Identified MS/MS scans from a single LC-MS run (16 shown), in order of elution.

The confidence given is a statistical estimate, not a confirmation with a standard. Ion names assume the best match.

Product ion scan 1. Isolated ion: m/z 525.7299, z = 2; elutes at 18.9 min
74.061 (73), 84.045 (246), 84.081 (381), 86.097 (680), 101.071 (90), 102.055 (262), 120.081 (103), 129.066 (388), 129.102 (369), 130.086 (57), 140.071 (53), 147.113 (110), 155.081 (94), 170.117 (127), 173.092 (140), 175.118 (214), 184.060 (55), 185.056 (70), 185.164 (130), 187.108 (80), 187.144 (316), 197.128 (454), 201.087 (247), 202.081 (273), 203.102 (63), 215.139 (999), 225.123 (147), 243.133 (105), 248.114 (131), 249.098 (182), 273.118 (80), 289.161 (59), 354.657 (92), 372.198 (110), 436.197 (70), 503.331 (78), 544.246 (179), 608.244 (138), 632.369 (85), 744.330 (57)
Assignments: 215.139 (a2), 86.097 (imm L/I), 102.055 (a1), 84.045 (imm E-H2O), 175.118 (y1), 544.246 (y5-CH4SO), 225.123 (b2-H2O), 608.244 (y5), 372.198 (y3-CH4SO), 243.133 (b2), 436.197 (y3), 289.161 (y2), 744.330 (y7-CH4SO)
Interpretation: EIAEGDM(ox)NR
Estimated confidence: 99%

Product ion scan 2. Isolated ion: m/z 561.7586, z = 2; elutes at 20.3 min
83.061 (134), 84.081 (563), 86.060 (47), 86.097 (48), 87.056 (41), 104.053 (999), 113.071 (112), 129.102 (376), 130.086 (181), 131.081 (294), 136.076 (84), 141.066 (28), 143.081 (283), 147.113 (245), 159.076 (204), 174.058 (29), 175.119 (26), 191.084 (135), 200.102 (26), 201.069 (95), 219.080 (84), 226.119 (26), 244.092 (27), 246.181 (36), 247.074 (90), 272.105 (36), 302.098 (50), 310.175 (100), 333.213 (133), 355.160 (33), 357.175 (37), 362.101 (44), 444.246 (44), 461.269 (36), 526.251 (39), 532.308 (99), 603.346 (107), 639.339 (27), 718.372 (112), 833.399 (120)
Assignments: 104.053 (imm M), 84.081 (imm K-NH3), 129.102 (y1-H2O), 131.081 (a2), 143.081 (AA internal), 147.113 (y1), 159.076 (b2), 130.086 (y1-NH3), 191.084 (SM-CO internal), 333.213 (y3), 833.399 (y8), 718.372 (y7), 603.346 (y6), 532.308 (y5), 201.069 (SM-H2O internal), 247.074 (MD internal), 219.080 (SM internal), 302.098 (DDA internal), 444.246 (y4-NH3), 362.101 (MDD internal), 461.269 (y4), 272.105 (b3-H2O), 246.181 (y2), 141.066 (b2-H2O), 200.102 (AQ internal)
Interpretation: ASMDDAAQSVK
Estimated confidence: 99%

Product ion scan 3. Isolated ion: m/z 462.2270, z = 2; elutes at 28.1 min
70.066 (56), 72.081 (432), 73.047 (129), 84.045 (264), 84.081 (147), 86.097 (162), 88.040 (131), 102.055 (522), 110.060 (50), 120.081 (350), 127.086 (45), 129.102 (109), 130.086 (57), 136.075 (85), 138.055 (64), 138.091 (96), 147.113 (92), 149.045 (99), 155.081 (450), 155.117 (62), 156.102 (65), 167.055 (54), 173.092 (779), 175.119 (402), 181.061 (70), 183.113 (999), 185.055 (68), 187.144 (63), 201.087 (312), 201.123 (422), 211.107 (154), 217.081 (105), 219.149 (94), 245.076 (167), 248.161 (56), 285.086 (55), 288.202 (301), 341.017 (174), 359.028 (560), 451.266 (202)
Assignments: 102.055 (a1), 72.081 (imm V), 201.123 (a2), 175.119 (y1), 288.202 (y2), 84.045 (imm E-H2O), 451.266 (y3), 86.097 (imm L/I), 211.107 (b2-H2O), 88.040 (imm D), 136.075 (imm Y)
Interpretation: EVDEYIR
Estimated confidence: 90%

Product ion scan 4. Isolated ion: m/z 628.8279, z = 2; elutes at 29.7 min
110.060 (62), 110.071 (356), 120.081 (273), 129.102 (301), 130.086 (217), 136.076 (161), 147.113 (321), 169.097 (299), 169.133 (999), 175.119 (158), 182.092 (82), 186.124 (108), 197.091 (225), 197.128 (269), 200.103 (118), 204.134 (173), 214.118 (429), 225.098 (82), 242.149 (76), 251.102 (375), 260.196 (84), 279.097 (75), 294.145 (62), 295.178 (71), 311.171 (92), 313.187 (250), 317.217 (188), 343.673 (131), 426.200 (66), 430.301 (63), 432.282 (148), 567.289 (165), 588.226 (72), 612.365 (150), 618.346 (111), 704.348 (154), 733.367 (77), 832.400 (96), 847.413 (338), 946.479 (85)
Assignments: 214.118 (b2), 847.413 (y8), 147.113 (y1), 129.102 (y1-H2O), 197.091 (b2-NH3), 130.086 (y1-NH3), 432.282 (y4), 618.346 (y6), 186.124 (a2), 311.171 (b3), 946.479 (y9), 260.196 (y2), 733.367 (y7), 426.200 (PVND internal), 294.145 (b3-NH3)
Interpretation: VNPVNDADTAIK
Estimated confidence: 99%

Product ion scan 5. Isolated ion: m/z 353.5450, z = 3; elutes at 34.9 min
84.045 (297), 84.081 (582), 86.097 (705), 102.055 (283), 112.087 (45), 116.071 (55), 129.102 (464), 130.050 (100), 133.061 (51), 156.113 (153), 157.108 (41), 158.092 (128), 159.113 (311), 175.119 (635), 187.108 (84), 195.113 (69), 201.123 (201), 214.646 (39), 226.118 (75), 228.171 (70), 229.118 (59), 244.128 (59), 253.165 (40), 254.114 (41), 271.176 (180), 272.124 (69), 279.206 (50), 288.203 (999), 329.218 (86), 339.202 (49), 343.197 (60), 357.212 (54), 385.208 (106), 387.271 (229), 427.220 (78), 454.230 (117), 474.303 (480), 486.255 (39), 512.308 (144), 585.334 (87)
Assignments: 288.203 (y2), 86.097 (imm L/I), 175.119 (y1), 84.081 (imm K-NH3), 474.303 (y4), 159.113 (SV-CO internal), 84.045 (imm E-H2O), 102.055 (imm E), 387.271 (y3), 201.123 (DL-CO internal), 271.176 (y2-NH3), 158.092 (y1-NH3), 187.108 (SV internal), 228.171 (b2), 343.197 (b3), 229.118 (DL internal), 244.128 (KD internal), 357.212 (KDL internal), 112.087 (imm R-NH3), 157.108 (y1-H2O), 486.255 (KDLE internal)
Interpretation: VKDLESVLR
Estimated confidence: 95%

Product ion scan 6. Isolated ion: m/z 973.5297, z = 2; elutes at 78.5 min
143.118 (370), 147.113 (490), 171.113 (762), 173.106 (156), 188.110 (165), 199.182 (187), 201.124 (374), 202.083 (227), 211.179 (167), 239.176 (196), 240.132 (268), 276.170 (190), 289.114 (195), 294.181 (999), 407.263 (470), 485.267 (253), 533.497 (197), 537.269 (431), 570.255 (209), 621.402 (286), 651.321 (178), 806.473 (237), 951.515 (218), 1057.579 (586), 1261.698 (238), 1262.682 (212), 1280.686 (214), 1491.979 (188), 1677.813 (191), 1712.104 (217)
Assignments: 294.181 (y2), 171.113 (b2), 1057.579 (y10), 147.113 (y1), 407.263 (y3), 201.124 (LS internal), 143.118 (a2), 621.402 (y5), 485.267 (b5), 806.473 (y7), 202.083 (SN internal), 289.114 (SNS internal), 276.170 (y2-H2O)
Interpretation: AVLSNSLGFGGHNATIIFK
Estimated confidence: 90%

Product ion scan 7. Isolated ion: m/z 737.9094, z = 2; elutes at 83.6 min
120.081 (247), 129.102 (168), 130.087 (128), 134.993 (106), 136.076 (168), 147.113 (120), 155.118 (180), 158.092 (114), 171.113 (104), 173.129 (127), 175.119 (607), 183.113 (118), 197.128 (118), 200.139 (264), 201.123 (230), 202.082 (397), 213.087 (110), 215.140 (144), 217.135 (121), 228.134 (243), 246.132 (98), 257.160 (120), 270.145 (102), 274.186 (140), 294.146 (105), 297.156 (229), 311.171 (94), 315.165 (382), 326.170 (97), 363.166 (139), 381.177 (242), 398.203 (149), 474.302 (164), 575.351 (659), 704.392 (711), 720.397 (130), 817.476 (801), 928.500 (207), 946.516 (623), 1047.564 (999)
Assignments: 1047.564 (y9), 817.476 (y7), 704.392 (y6), 575.351 (y5), 946.516 (y8), 175.119 (y1), 202.082 (SN internal), 315.165 (b3), 200.139 (NL-CO internal), 228.134 (NL internal), 201.123 (b2), 297.156 (b3-H2O), 928.500 (y8-H2O), 474.302 (y4), 215.140 (LT internal), 274.186 (y2), 173.129 (a2), 257.160 (y2-NH3), 183.113 (b2-H2O), 197.128 (LT-H2O internal), 158.092 (y1-NH3)
Interpretation: ISNLTEIETSLVR
Estimated confidence: 99%

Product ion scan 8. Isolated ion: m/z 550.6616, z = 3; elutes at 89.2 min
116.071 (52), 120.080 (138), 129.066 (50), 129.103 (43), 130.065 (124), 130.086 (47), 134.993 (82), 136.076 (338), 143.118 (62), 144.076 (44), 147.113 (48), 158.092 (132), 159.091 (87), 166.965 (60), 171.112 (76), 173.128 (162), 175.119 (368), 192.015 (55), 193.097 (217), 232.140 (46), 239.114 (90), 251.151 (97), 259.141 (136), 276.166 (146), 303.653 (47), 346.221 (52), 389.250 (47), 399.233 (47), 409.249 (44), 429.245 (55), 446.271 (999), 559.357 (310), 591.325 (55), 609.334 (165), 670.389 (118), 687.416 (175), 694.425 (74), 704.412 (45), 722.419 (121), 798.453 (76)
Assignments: 446.271 (y4), 175.119 (y1), 559.357 (y5), 687.416 (y6), 609.334 (b6), 276.166 (y2), 259.141 (y2-NH3), 158.092 (y1-NH3), 722.419 (b7), 670.389 (y6-NH3), 251.151 (LH internal), 798.453 (y7-NH3), 171.112 (LG internal), 694.425 (y12-NH3^2), 143.118 (LG-CO internal), 591.325 (b6-H2O), 429.245 (y4-NH3), 389.250 (y3), 399.233 (y7-H2O^2), 704.412 (b7-H2O), 409.249 (b8-H2O^2)
Interpretation: GTSLHLLIQQLGITR
Estimated confidence: 99%

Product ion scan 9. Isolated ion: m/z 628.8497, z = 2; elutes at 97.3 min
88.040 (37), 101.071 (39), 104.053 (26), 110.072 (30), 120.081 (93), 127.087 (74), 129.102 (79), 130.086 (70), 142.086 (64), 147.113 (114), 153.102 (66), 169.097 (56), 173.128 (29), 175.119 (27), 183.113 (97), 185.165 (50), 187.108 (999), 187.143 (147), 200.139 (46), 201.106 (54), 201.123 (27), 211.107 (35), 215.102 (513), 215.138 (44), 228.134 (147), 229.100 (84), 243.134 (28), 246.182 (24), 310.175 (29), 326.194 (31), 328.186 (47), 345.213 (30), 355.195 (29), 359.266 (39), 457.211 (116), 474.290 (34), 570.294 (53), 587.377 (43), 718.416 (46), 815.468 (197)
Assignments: 187.108 (a2), 215.102 (b2), 815.468 (y7), 228.134 (LN internal), 457.211 (PMID internal), 147.113 (y1), 229.100 (PM internal), 129.102 (y1-H2O), 130.086 (y1-NH3), 201.106 (PM-CO internal), 570.294 (PMIDL internal), 328.186 (b3), 718.416 (y6), 200.139 (LN-CO internal), 587.377 (y5), 359.266 (y3), 88.040 (a1), 474.290 (y4), 310.175 (b3-H2O), 104.053 (imm M), 246.182 (y2)
Interpretation: DVLNPMIDLVK
Estimated confidence: 99%

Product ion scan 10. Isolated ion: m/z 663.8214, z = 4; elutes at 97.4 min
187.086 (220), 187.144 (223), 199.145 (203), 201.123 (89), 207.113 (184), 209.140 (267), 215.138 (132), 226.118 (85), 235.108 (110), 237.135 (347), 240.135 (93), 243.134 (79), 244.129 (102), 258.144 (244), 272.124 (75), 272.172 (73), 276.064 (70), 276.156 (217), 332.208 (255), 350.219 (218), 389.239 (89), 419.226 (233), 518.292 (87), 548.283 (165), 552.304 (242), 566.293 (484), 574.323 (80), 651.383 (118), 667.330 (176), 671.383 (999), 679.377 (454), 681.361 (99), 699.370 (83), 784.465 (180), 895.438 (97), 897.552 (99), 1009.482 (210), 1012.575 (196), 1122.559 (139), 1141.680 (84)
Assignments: 566.293 (b5), 679.377 (b6), 237.135 (b2), 209.140 (a2), 332.208 (b3-H2O), 258.144 (y2-H2O), 552.304 (y4), 350.219 (b3), 276.156 (y2), 1009.482 (y8), 667.330 (y5), 548.283 (b5-H2O), 1122.559 (y9), 215.138 (EL-CO internal), 651.383 (a6), 244.129 (DK internal), 895.438 (y7), 389.239 (y3), 201.123 (IS internal), 243.134 (EL internal), 276.064 (GCD internal)
Interpretation: HVISELWGCDFDKLNDIDYIEK
Estimated confidence: 99%

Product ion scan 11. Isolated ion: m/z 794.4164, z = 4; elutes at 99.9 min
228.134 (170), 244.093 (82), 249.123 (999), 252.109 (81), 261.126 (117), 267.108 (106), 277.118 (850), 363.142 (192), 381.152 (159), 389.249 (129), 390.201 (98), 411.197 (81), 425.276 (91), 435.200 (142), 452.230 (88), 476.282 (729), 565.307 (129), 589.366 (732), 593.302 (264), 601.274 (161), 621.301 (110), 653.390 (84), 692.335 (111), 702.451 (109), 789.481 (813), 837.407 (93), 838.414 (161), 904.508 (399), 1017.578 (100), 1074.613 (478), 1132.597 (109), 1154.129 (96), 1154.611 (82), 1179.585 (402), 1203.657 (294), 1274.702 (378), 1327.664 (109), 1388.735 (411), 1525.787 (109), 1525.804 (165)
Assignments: 249.123 (a2), 277.118 (b2), 789.481 (y7), 589.366 (y5), 476.282 (y4), 1074.613 (y10), 1388.735 (y13), 904.508 (y8), 1274.702 (y12), 1203.657 (y11), 363.142 (NEH-H2O internal), 1525.804 (y14), 381.152 (NEH internal), 389.249 (y3), 702.451 (y6), 267.108 (EH internal), 390.201 (b3), 425.276 (PLTI internal), 653.390 (PLTIID internal), 244.093 (NE internal), 252.109 (HN internal)
Interpretation: FEIVNEHPLTIIDGAHNAEGIDSLLSTLR
Estimated confidence: 99%

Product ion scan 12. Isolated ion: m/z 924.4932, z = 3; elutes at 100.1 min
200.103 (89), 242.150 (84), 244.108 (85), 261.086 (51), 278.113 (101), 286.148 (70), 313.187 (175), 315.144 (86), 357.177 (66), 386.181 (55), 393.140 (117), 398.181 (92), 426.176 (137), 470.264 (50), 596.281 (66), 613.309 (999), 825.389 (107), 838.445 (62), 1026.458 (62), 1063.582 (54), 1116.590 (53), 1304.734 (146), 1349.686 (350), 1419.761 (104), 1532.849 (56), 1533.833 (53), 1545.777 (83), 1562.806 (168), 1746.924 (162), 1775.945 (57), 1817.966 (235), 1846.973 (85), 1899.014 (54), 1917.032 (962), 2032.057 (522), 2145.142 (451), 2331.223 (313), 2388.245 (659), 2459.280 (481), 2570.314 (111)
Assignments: 613.309 (y4), 1917.032 (y17), 2388.245 (y21), 2032.057 (y18), 2459.280 (y22), 2145.142 (y19), 1349.686 (y11), 2331.223 (y20), 1817.966 (y16), 313.187 (b3), 1562.806 (y13), 1746.924 (y15), 2570.314 (y23-NH3), 825.389 (y6), 200.103 (QA internal), 315.144 (AGW internal), 244.108 (GW internal), 242.150 (LQ internal), 1545.777 (y13-NH3), 286.148 (y2-NH3), 596.281 (y4-NH3), 357.177 (DVAA internal), 838.445 (y14^2), 1026.458 (y8), 1899.014 (y17-H2O)
Interpretation: ALQAGWIDVAAIGRPLISNPDYFQR
Estimated confidence: 99%

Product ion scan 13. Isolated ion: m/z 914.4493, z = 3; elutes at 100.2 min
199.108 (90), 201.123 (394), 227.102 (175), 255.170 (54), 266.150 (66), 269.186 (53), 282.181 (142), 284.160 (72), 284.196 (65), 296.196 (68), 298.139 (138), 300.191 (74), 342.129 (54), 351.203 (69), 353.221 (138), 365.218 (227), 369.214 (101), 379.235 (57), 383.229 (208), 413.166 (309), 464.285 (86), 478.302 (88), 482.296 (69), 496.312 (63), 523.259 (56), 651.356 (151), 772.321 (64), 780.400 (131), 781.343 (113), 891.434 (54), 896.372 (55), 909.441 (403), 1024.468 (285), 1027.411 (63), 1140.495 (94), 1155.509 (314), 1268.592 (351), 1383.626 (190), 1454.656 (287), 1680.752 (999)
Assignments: 1680.752 (y14), 909.441 (y7), 201.123 (b2), 1268.592 (y10), 1155.509 (y9), 413.166 (DPEA internal), 1454.656 (y12), 1024.468 (y8), 1383.626 (y11), 227.102 (PE internal), 651.356 (y5), 282.181 (b3-H2O), 298.139 (PEA internal), 780.400 (y6), 369.214 (b4-H2O), 199.108 (PE-CO internal), 300.191 (b3), 482.296 (b5-H2O), 284.196 (LLG internal), 891.434 (y7-H2O), 342.129 (DPE internal)
Interpretation: TVVSLLGLYDPEADLMDEEANYRK
Estimated confidence: 90%

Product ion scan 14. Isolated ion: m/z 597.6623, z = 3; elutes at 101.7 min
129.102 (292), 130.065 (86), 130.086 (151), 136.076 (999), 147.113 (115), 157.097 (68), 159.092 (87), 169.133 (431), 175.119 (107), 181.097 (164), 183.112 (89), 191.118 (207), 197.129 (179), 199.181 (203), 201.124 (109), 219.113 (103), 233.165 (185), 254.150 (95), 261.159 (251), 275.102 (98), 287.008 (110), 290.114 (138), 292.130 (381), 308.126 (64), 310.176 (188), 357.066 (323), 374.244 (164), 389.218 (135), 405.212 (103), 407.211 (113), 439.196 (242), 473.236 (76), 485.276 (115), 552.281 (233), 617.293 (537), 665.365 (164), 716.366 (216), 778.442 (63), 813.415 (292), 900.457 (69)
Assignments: 136.076 (imm Y), 617.293 (y5), 169.133 (PV-CO internal), 292.130 (b2), 129.102 (y1-H2O), 813.415 (y7), 261.159 (FI internal), 439.196 (b3), 552.281 (b4), 716.366 (y6), 310.176 (y2), 233.165 (FI-CO internal), 197.129 (PV internal), 374.244 (FII internal), 665.365 (b5), 130.086 (y1-NH3), 290.114 (GSY-H2O internal), 389.218 (QFI internal), 147.113 (y1), 407.211 (y7^2), 201.124 (LS internal), 275.102 (b2-NH3), 254.150 (PVG internal), 183.112 (LS-H2O internal), 473.236 (y3), 900.457 (y8), 157.097 (VG internal), 308.126 (GSY internal), 778.442 (b6)
Interpretation: YQFIIILSPVGSYYK
Estimated confidence: 99%

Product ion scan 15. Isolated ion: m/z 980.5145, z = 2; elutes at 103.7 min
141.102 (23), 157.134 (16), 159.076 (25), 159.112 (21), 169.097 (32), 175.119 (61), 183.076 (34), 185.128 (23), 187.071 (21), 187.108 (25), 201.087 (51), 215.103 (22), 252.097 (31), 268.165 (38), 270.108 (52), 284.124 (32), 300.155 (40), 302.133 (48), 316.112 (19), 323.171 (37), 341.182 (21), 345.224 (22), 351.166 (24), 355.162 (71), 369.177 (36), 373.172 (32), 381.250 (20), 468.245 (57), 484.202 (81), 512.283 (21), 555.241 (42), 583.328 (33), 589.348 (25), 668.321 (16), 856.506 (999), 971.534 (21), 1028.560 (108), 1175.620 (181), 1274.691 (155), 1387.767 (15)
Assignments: 856.506 (y8), 1175.620 (y11), 1274.691 (y12), 1028.560 (y10), 484.202 (b5-H2O), 175.119 (y1), 270.108 (b3-H2O), 201.087 (b2), 302.133 (SVD internal), 555.241 (b6-H2O), 300.155 (DAI internal), 268.165 (PAV internal), 369.177 (b4-H2O), 183.076 (b2-H2O), 583.328 (PAVLMA internal), 169.097 (PA internal), 373.172 (ASVD internal), 284.124 (DPA internal), 159.076 (AS internal), 589.348 (y5), 187.108 (SV internal), 185.128 (AI internal), 141.102 (PA-CO internal), 345.224 (y3), 215.103 (VD internal), 159.112 (SV-CO internal), 971.534 (y9), 187.071 (DA internal), 381.250 (PAVL internal), 668.321 (b7-H2O), 157.134 (AI-CO internal), 1387.767 (y13)
Interpretation: EASVDAIVFGDPAVLMAVR
Estimated confidence: 99%

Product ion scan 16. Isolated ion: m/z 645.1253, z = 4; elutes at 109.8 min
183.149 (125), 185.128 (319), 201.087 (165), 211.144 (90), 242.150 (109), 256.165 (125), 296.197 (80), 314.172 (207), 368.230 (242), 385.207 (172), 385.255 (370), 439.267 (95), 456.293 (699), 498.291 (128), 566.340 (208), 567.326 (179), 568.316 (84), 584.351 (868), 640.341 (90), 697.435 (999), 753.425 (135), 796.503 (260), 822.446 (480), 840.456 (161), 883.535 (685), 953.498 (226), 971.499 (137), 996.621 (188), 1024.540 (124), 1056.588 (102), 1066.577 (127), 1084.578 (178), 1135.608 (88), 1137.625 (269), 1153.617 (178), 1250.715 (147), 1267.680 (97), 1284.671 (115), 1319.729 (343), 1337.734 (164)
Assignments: 697.435 (y6), 584.351 (y5), 456.293 (y4), 883.535 (y8), 385.255 (y3), 1319.729 (b13-H2O), 185.128 (b2), 1137.625 (b11), 796.503 (y7), 368.230 (y3-NH3), 314.172 (LAE internal), 996.621 (y9), 567.326 (y5-NH3), 385.207 (b4), 201.087 (AE internal), 1337.734 (b13), 1250.715 (b12), 498.291 (b5), 183.149 (LP-CO internal), 256.165 (b3), 1024.540 (b10), 242.150 (LQ internal), 439.267 (y4-NH3), 640.341 (PSREGL internal), 211.144 (LP internal)
Interpretation: ALAELPSREGLLSMLLSVLQAPIR
Estimated confidence: 99%

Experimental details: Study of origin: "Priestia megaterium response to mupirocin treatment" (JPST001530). The sample is from Priestia megaterium NBRC 15308 = ATCC 14581. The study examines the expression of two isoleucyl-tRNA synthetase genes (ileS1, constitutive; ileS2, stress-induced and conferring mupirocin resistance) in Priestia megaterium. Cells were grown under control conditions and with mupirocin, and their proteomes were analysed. Recorded for this sample: strain: NBRC 15308 (ATCC 14581). The proteins underwent trypsin digestion. Spectrometer: Q Exactive.